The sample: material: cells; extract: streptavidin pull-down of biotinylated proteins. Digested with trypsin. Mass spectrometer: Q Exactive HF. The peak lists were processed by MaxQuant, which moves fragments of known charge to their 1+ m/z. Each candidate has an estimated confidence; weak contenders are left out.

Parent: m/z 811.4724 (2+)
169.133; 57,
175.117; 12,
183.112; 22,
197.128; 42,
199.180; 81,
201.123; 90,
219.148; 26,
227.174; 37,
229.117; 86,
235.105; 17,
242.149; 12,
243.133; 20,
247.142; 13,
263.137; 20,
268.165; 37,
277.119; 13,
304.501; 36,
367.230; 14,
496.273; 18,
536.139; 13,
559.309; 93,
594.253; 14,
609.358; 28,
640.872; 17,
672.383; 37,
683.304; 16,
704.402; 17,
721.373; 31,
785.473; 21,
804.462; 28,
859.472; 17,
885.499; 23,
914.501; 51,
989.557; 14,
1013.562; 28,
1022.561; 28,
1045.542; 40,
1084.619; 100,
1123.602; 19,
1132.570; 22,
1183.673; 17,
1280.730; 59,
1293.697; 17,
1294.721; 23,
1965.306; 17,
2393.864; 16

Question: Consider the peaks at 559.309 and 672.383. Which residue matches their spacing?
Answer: Taking the difference yields 113.074, in agreement with leucine or isoleucine (L/I), residue mass 113.084.

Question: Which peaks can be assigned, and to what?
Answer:
ion	m/z
y5	559.31
y6	672.38
y7	785.47
y10	1084.62
y11	1183.67
y12	1280.73
y12^2	640.87
b2	229.12
b6	609.36
a2	201.12
internal PVA	268.17
internal PVAV	367.23
internal PVAVE	496.27

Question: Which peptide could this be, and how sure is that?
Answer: DLLPVAVEILPVSEK
Match confidence: firm, 99%

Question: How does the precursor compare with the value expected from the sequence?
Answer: Calculated m/z 811.4742 implies an error of -2.2 ppm.

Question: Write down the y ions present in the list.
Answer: y5, y6, y7, y10, y11 and y12.